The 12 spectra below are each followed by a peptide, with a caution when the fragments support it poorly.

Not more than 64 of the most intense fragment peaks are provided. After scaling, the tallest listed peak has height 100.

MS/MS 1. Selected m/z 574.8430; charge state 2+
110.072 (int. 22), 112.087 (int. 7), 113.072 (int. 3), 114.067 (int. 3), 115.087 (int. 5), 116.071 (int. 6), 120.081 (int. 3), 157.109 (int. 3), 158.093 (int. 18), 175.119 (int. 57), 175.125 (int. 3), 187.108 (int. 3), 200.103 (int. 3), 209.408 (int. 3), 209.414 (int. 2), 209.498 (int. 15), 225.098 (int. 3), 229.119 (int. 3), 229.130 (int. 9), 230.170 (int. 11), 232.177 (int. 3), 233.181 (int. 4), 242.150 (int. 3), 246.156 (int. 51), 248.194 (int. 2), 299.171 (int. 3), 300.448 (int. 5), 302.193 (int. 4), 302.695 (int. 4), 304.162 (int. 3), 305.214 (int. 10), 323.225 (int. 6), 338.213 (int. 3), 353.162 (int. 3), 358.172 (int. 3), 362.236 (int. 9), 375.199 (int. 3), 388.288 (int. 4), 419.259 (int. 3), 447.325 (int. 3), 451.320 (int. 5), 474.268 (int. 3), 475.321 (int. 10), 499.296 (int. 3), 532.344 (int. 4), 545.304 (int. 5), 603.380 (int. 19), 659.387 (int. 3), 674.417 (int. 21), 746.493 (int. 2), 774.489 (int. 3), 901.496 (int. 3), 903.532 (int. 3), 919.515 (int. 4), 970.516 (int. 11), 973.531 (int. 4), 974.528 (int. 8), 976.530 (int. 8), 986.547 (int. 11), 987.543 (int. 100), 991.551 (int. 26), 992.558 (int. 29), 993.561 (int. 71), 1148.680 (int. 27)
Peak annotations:
| m/z | ion |
|---|---|
| 175.119 | y1 +R |
| 246.156 | y2 +A |
| 375.199 | y3 +E |
| 474.268 | y4 +V |
| 545.304 | y5 +A |
| 362.236 | b1 +[TMTpro]-G |
| 475.321 | b2 +L |
| 603.380 | b3 +Q |
| 674.417 | b4 +A |
| 157.109 | y1-H2O |
| 158.093 | y1-NH3 |
| 229.130 | y2-NH3 |
| 358.172 | y3-NH3 |
| 447.325 | a2 |
| 299.171 | QAV internal |
| 112.087 | Imm-R-NH3 |
| 305.214 | cleaved tag |
Peptide: [TMTpro]-GLQAVEAR isolated at M+1 (prob. 99%)

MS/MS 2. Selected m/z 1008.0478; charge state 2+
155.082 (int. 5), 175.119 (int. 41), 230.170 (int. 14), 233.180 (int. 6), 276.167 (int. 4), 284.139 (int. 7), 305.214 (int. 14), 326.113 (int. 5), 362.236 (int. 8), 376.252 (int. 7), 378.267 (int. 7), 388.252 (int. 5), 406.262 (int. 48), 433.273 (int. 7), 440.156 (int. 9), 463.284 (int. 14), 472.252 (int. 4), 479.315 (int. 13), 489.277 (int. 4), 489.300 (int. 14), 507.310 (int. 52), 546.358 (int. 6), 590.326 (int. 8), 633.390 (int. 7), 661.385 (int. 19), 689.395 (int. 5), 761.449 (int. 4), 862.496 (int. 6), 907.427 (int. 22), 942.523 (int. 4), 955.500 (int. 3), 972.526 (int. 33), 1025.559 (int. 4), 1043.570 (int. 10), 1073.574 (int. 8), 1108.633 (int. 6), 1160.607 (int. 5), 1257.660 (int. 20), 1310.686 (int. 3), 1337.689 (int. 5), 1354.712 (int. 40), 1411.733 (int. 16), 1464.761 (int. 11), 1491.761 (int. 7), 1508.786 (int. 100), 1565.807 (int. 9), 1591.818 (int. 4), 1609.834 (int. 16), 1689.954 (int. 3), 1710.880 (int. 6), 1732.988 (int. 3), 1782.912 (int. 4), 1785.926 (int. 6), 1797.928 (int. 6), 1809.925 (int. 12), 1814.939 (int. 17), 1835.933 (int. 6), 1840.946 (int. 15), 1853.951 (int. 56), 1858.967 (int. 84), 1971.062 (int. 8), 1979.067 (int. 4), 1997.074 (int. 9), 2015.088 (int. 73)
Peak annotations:
| m/z | ion |
|---|---|
| 175.119 | y1 +R |
| 276.167 | y2 +T |
| 489.277 | y4 +NV |
| 590.326 | y5 +T |
| 689.395 | y6 +V |
| 972.526 | y8 +PW |
| 1073.574 | y9 +T |
| 1160.607 | y10 +S |
| 1257.660 | y11 +P |
| 1354.712 | y12 +P |
| 1411.733 | y13 +G |
| 1508.786 | y14 +P |
| 1609.834 | y15 +T |
| 406.262 | b1 +[TMTpro]-T |
| 507.310 | b2 +T |
| 661.385 | b4 +PG |
| 942.523 | b7 +PPS |
| 1043.570 | b8 +T |
| 472.252 | y4-NH3 |
| 955.500 | y8-NH3 |
| 1337.689 | y12-NH3 |
| 1491.761 | y14-NH3 |
| 1591.818 | y15-H2O |
| 489.300 | b2-H2O |
| 1025.559 | b8-H2O |
| 378.267 | a1 |
| 479.315 | a2 |
| 633.390 | a4 |
| 2015.088 | precursor |
| 155.082 | PG internal |
| 284.139 | PW internal |
| 305.214 | cleaved tag |
Peptide: [TMTpro]-TTPGPPSTPWVTNVTR (prob. 99%)

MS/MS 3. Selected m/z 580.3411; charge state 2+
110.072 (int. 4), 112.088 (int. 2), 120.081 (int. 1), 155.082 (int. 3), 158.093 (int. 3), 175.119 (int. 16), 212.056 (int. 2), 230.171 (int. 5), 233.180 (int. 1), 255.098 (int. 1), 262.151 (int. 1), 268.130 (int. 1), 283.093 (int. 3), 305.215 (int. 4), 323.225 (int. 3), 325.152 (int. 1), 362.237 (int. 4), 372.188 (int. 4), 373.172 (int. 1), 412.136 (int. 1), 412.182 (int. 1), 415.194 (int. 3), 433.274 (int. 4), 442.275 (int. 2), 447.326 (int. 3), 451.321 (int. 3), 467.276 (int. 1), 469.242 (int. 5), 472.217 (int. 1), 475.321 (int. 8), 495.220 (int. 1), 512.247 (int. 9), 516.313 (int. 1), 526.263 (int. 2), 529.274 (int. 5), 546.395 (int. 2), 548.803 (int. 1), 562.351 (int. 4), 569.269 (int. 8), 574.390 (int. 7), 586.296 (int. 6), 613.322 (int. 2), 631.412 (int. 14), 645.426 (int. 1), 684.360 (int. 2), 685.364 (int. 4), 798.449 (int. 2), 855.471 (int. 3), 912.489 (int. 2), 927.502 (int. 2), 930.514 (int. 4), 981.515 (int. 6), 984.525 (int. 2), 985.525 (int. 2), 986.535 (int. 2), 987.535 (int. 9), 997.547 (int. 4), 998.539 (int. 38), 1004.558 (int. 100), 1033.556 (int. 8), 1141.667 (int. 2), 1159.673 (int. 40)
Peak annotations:
| m/z | ion |
|---|---|
| 175.119 | y1 +R |
| 262.151 | y2 +S |
| 529.274 | y5 +PP[Oxidation]G |
| 586.296 | y6 +G |
| 685.364 | y7 +V |
| 798.449 | y8 +L |
| 362.237 | b1 +[TMTpro]-G |
| 475.321 | b2 +L |
| 574.390 | b3 +V |
| 631.412 | b4 +G |
| 158.093 | y1-NH3 |
| 415.194 | y4-NH3 |
| 512.247 | y5-NH3 |
| 569.269 | y6-NH3 |
| 447.326 | a2 |
| 546.395 | a3 |
| 1159.673 | precursor |
| 268.130 | GPP[Oxidation] internal |
| 325.152 | GPP[Oxidation]G internal |
| 112.088 | Imm-R-NH3 |
| 305.215 | cleaved tag |
Peptide: [TMTpro]-GLVGPP[Oxidation]GSR (prob. 75%)

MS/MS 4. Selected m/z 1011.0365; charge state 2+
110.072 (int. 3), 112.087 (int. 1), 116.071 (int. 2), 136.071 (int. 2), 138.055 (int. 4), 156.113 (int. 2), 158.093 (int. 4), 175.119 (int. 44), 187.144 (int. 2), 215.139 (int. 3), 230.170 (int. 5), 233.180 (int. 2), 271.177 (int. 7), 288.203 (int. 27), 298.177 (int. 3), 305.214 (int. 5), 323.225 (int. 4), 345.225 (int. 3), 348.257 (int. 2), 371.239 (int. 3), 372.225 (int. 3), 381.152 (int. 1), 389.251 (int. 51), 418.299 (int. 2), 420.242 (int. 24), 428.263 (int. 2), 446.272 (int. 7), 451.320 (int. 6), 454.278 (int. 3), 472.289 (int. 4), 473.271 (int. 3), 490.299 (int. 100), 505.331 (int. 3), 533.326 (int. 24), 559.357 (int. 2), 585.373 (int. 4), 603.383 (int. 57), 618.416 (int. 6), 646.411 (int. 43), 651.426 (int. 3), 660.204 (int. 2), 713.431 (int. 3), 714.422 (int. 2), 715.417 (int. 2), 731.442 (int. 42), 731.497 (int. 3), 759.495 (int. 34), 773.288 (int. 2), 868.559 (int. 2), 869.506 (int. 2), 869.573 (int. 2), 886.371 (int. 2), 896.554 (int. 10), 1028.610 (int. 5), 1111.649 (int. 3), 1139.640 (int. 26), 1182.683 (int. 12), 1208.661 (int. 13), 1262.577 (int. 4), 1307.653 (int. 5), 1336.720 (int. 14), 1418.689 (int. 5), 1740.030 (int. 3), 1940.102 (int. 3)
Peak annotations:
| m/z | ion |
|---|---|
| 175.119 | y1 +R |
| 288.203 | y2 +L |
| 389.251 | y3 +T |
| 490.299 | y4 +T |
| 603.383 | y5 +I |
| 731.442 | y6 +Q |
| 1262.577 | y10 |
| 420.242 | b1 +[+304.2071]-D |
| 533.326 | b2 +L |
| 646.411 | b3 +L |
| 759.495 | b4 +L |
| 896.554 | b5 +H |
| 1139.640 | b7 +DQ |
| 1418.689 | b9 +C[+47.9847]Q |
| 158.093 | y1-NH3 |
| 271.177 | y2-NH3 |
| 371.239 | y3-H2O |
| 372.225 | y3-NH3 |
| 472.289 | y4-H2O |
| 473.271 | y4-NH3 |
| 585.373 | y5-H2O |
| 713.431 | y6-H2O |
| 714.422 | y6-NH3 |
| 505.331 | a2 |
| 618.416 | a3 |
| 731.497 | a4 |
| 868.559 | a5 |
| 1111.649 | a7 |
| 187.144 | IT-CO internal |
| 215.139 | IT internal |
| 381.152 | HDQ internal |
| 110.072 | Imm-H |
| 112.087 | Imm-R-NH3 |
| 305.214 | cleaved tag |
Peptide: [+304.2071]-DLLLHDQC[+47.9847]QITTLR (prob. 40%)

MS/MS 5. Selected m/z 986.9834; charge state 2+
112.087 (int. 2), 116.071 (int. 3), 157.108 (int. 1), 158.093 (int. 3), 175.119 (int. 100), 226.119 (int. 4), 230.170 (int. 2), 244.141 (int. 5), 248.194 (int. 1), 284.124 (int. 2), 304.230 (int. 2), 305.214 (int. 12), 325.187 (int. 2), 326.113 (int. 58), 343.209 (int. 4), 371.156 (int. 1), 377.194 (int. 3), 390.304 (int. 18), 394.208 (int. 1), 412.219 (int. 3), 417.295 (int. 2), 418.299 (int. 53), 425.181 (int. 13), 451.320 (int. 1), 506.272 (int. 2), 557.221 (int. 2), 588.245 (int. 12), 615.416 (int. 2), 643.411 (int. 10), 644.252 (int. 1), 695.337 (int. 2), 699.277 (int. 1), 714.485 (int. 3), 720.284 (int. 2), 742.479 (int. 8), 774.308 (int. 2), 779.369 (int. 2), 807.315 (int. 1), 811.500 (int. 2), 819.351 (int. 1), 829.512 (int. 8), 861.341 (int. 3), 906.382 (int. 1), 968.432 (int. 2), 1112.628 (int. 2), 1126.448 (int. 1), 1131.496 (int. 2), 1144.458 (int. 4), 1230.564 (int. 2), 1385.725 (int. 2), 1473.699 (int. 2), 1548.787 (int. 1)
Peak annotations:
| m/z | ion |
|---|---|
| 175.119 | y1 +R |
| 326.113 | y2 +C[+47.9847] |
| 425.181 | y3 +V |
| 588.245 | y4 +Y |
| 774.308 | y6 +GE |
| 861.341 | y7 +S |
| 1144.458 | y10 +PAD |
| 418.299 | b1 +[+304.2071]-L |
| 643.411 | b3 +PQ |
| 742.479 | b4 +V |
| 829.512 | b5 +S |
| 1112.628 | b8 +PAD |
| 1385.725 | b11 +SGE |
| 1548.787 | b12 +Y |
| 157.108 | y1-H2O |
| 158.093 | y1-NH3 |
| 699.277 | y5-H2O |
| 1126.448 | y10-H2O |
| 811.500 | b5-H2O |
| 390.304 | a1 |
| 615.416 | a3 |
| 714.485 | a4 |
| 226.119 | PQ internal |
| 284.124 | PAD internal |
| 325.187 | PQV internal |
| 371.156 | SPAD internal |
| 412.219 | PQVS internal |
| 557.221 | PADSGE internal |
| 112.087 | Imm-R-NH3 |
| 305.214 | cleaved tag |
Peptide: [+304.2071]-LPQVSPADSGEYVC[+47.9847]R (prob. 40%)

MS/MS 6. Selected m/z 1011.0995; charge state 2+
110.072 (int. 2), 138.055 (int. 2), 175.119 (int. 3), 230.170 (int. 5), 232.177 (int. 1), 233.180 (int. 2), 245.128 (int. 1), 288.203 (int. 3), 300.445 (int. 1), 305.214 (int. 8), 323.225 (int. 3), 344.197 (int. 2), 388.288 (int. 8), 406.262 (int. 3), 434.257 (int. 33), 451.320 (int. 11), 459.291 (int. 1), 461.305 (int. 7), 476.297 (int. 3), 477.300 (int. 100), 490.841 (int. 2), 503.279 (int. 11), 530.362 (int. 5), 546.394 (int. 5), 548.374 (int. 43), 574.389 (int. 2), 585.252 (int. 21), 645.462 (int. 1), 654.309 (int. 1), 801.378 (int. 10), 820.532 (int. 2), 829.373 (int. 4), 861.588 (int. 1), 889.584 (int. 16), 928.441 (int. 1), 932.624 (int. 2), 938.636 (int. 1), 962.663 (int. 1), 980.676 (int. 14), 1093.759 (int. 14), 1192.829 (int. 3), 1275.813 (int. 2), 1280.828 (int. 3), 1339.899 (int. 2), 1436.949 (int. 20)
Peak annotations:
| m/z | ion |
|---|---|
| 451.320 | y1 +K[+304.2071] |
| 548.374 | y2 +P |
| 980.676 | y3 +K[+304.2071] |
| 1093.759 | y4 +I |
| 1192.829 | y5 +V |
| 1339.899 | y6 +F |
| 1436.949 | y7 +P |
| 434.257 | b1 +[+304.2071]-E |
| 585.252 | b2 +C[+47.9847] |
| 829.373 | b4 +PF |
| 928.441 | b5 +V |
| 530.362 | y2-H2O |
| 962.663 | y3-H2O |
| 406.262 | a1 |
| 654.309 | a3 |
| 801.378 | a4 |
| 245.128 | PF internal |
| 344.197 | PFV internal |
| 546.394 | IK[+304.2071] internal |
| 645.462 | VIK[+304.2071] internal |
| 889.584 | PFVIK[+304.2071] internal |
| 305.214 | cleaved tag |
Peptide: [+304.2071]-EC[+47.9847]PFVIK[+304.2071]PK[+304.2071] (prob. 40%)

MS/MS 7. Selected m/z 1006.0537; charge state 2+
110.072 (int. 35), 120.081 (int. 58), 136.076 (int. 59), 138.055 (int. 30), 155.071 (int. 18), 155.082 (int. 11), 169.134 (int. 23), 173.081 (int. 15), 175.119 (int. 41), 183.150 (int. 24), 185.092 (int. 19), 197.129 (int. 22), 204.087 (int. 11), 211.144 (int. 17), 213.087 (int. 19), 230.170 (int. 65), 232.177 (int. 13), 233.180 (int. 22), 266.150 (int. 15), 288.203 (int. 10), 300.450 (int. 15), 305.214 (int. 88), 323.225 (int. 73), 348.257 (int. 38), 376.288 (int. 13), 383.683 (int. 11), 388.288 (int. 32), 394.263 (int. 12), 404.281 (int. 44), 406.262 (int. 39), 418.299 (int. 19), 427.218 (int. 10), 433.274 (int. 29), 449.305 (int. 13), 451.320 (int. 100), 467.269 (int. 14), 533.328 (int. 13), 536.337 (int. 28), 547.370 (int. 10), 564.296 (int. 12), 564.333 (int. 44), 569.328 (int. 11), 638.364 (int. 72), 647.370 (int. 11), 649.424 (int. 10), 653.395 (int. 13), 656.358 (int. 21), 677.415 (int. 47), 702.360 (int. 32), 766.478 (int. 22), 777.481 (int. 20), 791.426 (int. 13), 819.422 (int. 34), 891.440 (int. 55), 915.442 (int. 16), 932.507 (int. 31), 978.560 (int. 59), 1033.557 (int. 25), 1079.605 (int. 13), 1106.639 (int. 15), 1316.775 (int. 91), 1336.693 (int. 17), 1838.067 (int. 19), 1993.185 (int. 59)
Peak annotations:
| m/z | ion |
|---|---|
| 451.320 | y1 +K[TMTpro] |
| 653.395 | y2 +W[Oxidation] |
| 766.478 | y3 +L |
| 978.560 | y5 +PD |
| 1079.605 | y6 +T |
| 406.262 | b1 +[TMTpro]-T |
| 569.328 | b2 +Y |
| 656.358 | b3 +S |
| 819.422 | b4 +Y |
| 932.507 | b5 +L |
| 1033.557 | b6 +T |
| 791.426 | a4 |
| 427.218 | LTPD internal |
| 136.076 | Imm-Y |
| 305.214 | cleaved tag |
Peptide: [TMTpro]-TYSYLTPDLW[Oxidation]K[TMTpro] (prob. 90%)

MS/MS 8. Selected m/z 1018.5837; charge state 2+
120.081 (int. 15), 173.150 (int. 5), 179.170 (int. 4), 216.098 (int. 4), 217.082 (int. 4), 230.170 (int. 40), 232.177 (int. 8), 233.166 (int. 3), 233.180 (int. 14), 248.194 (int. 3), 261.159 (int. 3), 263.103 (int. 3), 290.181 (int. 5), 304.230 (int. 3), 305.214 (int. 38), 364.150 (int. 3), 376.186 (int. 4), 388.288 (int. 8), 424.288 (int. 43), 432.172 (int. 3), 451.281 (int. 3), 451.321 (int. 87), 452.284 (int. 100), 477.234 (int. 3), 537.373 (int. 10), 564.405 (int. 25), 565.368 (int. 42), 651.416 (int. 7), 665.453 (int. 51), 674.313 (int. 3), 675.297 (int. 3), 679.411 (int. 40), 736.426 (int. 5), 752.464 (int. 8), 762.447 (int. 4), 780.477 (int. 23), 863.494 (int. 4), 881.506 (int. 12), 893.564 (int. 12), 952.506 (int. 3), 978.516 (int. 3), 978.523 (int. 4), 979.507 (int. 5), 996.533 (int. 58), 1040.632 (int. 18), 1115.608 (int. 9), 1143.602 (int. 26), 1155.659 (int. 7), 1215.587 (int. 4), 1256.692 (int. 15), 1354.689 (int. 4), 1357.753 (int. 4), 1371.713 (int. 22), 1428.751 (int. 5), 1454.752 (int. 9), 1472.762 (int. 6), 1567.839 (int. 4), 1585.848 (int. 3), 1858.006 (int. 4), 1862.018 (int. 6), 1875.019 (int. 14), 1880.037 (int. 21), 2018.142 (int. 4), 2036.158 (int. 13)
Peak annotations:
| m/z | ion |
|---|---|
| 451.321 | y1 +K[TMTpro] |
| 564.405 | y2 +I |
| 665.453 | y3 +T |
| 780.477 | y4 +D |
| 893.564 | y5 +L |
| 1040.632 | y6 +F |
| 1155.659 | y7 +D |
| 1357.753 | y9 +TT |
| 452.284 | b1 +[TMTpro]-F |
| 565.368 | b2 +L |
| 679.411 | b3 +N |
| 881.506 | b5 +TT |
| 996.533 | b6 +D |
| 1143.602 | b7 +F |
| 1256.692 | b8 +L |
| 1371.713 | b9 +D |
| 1472.762 | b10 +T |
| 1585.848 | b11 +I |
| 762.447 | b4-H2O |
| 863.494 | b5-H2O |
| 978.523 | b6-H2O |
| 979.507 | b6-NH3 |
| 1354.689 | b9-NH3 |
| 1454.752 | b10-H2O |
| 1567.839 | b11-H2O |
| 424.288 | a1 |
| 537.373 | a2 |
| 651.416 | a3 |
| 1115.608 | a7 |
| 2036.158 | precursor |
| 216.098 | NT internal |
| 217.082 | TD internal |
| 233.166 | FL-CO internal |
| 261.159 | FL internal |
| 263.103 | DF internal |
| 364.150 | TDF internal |
| 376.186 | DFL internal |
| 432.172 | NTTD internal |
| 477.234 | TDFL internal |
| 120.081 | Imm-F |
| 305.214 | cleaved tag |
Peptide: [TMTpro]-FLNTTDFLDTIK[TMTpro] (prob. 99%)

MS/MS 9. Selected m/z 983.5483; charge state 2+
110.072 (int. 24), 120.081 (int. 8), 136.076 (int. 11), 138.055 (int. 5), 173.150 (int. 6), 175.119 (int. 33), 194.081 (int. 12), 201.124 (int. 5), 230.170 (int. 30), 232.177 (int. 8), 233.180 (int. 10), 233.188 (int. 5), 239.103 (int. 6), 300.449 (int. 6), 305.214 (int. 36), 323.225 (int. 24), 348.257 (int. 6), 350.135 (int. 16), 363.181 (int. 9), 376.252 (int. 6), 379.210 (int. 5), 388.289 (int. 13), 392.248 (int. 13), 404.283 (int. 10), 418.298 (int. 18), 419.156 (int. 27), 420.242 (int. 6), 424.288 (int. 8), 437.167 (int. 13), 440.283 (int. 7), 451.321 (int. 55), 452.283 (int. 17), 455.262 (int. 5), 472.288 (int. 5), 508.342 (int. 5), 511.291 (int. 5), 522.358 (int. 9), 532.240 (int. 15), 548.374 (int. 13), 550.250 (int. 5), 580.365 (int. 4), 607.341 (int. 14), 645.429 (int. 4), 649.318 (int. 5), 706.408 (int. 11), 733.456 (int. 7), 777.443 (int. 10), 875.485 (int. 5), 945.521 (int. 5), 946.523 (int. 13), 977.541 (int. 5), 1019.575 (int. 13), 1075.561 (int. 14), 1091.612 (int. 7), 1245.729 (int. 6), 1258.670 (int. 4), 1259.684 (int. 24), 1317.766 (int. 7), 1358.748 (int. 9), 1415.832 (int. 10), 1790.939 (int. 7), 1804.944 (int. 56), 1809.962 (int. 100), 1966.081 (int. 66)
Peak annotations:
| m/z | ion |
|---|---|
| 175.119 | y1 +R |
| 472.288 | y4 +PTV |
| 945.521 | y9 |
| 1258.670 | y12 +AIE |
| 392.248 | b1 +[TMTpro]-S |
| 607.341 | b3 +SQ |
| 706.408 | b4 +V |
| 777.443 | b5 +A |
| 1019.575 | b7 +IE |
| 455.262 | y4-NH3 |
| 305.214 | cleaved tag |
| 946.523 | y9 13C |
| 1259.684 | y12 13C |
Peptide: [TMTpro]-SSQVAIEALSAMPTVR isolated at M+2 (prob. 85%)

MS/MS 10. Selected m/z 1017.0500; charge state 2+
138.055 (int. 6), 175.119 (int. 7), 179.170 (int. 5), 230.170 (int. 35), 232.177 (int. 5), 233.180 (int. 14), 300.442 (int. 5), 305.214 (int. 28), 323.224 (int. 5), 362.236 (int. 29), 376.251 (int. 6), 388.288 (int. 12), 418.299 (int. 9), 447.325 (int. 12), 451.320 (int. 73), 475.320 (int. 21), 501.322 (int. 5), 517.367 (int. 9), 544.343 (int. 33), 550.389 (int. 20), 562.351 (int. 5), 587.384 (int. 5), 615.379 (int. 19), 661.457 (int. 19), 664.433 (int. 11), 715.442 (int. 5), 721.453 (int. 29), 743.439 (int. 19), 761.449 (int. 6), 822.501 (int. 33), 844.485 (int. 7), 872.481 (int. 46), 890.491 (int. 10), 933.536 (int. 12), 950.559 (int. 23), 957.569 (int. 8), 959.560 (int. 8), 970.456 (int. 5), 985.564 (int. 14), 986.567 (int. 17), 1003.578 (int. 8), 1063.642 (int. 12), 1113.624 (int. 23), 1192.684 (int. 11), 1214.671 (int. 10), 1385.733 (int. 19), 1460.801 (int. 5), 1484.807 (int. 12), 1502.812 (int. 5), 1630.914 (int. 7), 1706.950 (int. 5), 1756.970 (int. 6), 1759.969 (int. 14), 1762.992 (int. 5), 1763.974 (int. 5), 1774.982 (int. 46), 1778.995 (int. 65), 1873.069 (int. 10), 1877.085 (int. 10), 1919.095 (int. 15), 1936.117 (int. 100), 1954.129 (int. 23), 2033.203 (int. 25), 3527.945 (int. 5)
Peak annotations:
| m/z | ion |
|---|---|
| 451.320 | y1 +K[TMTpro] |
| 550.389 | y2 +V |
| 664.433 | y3 +N |
| 721.453 | y4 +G |
| 822.501 | y5 +T |
| 950.559 | y6 +Q |
| 1063.642 | y7 +I |
| 1192.684 | y8 +E |
| 362.236 | b1 +[TMTpro]-G |
| 475.320 | b2 +I |
| 970.456 | b6 |
| 933.536 | y6-NH3 |
| 1460.801 | y11-H3PO4 |
| 544.343 | b3-H3PO4 |
| 615.379 | b4-H3PO4 |
| 743.439 | b5-H3PO4 |
| 872.481 | b6-H3PO4 |
| 985.564 | b7-H3PO4 |
| 1113.624 | b8-H3PO4 |
| 1214.671 | b9-H3PO4 |
| 1385.733 | b11-H3PO4 |
| 1484.807 | b12-H3PO4 |
| 447.325 | a2 |
| 305.214 | cleaved tag |
Peptide: [TMTpro]-GIS[Phospho]AQEIQTGNVK[TMTpro] (prob. 75%)

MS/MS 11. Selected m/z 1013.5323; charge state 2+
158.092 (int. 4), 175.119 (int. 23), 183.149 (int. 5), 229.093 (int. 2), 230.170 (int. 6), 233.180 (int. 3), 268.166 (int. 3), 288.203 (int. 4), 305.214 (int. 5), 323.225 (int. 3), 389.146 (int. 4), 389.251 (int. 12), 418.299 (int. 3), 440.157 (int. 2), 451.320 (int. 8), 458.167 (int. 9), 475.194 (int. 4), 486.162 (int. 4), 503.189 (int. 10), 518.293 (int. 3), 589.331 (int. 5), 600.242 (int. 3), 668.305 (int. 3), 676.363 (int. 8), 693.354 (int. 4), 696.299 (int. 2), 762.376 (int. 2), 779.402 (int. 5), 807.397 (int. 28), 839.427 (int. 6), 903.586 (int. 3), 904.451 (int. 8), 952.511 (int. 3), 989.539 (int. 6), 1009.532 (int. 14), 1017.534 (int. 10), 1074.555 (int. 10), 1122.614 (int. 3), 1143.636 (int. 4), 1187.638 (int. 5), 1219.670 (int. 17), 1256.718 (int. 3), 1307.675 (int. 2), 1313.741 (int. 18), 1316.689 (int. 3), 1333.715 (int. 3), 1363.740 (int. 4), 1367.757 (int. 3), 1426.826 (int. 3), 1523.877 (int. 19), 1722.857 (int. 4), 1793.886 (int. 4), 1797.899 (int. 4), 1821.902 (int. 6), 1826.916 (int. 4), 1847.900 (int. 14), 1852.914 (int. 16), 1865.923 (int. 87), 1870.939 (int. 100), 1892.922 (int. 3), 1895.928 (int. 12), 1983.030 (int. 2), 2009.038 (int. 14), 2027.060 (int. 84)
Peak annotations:
| m/z | ion |
|---|---|
| 175.119 | y1 +R |
| 288.203 | y2 +L |
| 389.251 | y3 +T |
| 518.293 | y4 +E |
| 589.331 | y5 +A |
| 676.363 | y6 +S |
| 839.427 | y7 +Y |
| 952.511 | y8 +L |
| 1009.532 | y9 +G |
| 1122.614 | y10 +I |
| 1219.670 | y11 +P |
| 1333.715 | y12 +N |
| 693.354 | b3 +[TMTpro]-QYN[Ammonia-loss] |
| 807.397 | b4 +N |
| 904.451 | b5 +P |
| 1017.534 | b6 +I |
| 1074.555 | b7 +G |
| 1187.638 | b8 +L |
| 158.092 | y1-NH3 |
| 1316.689 | y12-NH3 |
| 779.402 | a4 |
| 989.539 | a6 |
| 268.166 | PIG internal |
| 305.214 | cleaved tag |
Peptide: [TMTpro]-QYN[Ammonia-loss]NPIGLYSAETLR (prob. 55%); or [TMTpro]-Q[Ammonia-loss]YNNPIGLYSAETLR (prob. 15%)
The fragments leave the site open.

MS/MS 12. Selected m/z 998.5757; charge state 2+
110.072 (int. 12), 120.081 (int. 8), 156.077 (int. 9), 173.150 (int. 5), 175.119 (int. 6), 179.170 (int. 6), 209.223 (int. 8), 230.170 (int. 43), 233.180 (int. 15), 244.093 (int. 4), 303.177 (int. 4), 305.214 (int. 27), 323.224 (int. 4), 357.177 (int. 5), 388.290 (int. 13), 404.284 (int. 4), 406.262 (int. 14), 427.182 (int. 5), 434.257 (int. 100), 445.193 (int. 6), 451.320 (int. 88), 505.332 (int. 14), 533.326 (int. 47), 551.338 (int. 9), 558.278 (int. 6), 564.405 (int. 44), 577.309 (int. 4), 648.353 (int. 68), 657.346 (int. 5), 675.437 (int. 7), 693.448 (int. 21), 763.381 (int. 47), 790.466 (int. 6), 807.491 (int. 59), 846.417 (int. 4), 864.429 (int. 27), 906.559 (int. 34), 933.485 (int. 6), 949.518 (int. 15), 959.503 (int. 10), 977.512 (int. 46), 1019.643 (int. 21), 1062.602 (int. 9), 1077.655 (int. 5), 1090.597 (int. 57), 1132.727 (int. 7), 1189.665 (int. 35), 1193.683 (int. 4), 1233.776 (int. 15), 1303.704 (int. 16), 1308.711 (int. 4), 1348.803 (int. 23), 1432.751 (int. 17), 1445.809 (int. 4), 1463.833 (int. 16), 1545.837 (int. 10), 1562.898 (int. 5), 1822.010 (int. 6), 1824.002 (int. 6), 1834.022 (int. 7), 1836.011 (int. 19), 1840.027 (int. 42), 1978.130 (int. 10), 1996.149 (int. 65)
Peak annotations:
| m/z | ion |
|---|---|
| 451.320 | y1 +K[TMTpro] |
| 564.405 | y2 +L |
| 693.448 | y3 +E |
| 807.491 | y4 +N |
| 906.559 | y5 +V |
| 1019.643 | y6 +L |
| 1132.727 | y7 +L |
| 1233.776 | y8 +T |
| 1348.803 | y9 +D |
| 1463.833 | y10 +N[Deamidated] |
| 1562.898 | y11 +V |
| 434.257 | b1 +[TMTpro]-E |
| 533.326 | b2 +V |
| 648.353 | b3 +N[Deamidated] |
| 763.381 | b4 +D |
| 864.429 | b5 +T |
| 977.512 | b6 +L |
| 1090.597 | b7 +L |
| 1189.665 | b8 +V |
| 1303.704 | b9 +N |
| 1432.751 | b10 +E |
| 1545.837 | b11 +L |
| 675.437 | y3-H2O |
| 790.466 | y4-NH3 |
| 1445.809 | y10-H2O |
| 846.417 | b5-H2O |
| 959.503 | b6-H2O |
| 406.262 | a1 |
| 505.332 | a2 |
| 949.518 | a6 |
| 1062.602 | a7 |
| 1996.149 | precursor |
| 244.093 | NE internal |
| 357.177 | NEL internal |
| 445.193 | N[Deamidated]DTL internal |
| 305.214 | cleaved tag |
Peptide: [TMTpro]-EVN[Deamidated]DTLLVNELK[TMTpro] (prob. 99%)

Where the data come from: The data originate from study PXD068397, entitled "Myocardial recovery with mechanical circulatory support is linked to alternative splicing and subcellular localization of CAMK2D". In terms of species, the sample is from Homo sapiens. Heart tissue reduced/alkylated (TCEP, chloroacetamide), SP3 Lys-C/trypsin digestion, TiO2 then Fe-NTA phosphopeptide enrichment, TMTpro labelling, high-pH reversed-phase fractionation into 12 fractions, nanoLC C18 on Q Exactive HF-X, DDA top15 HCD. Digestion protease: trypsin. Instrument of acquisition: Q Exactive HF-X. The software merged each recognised isotope cluster into one peak at charge 1.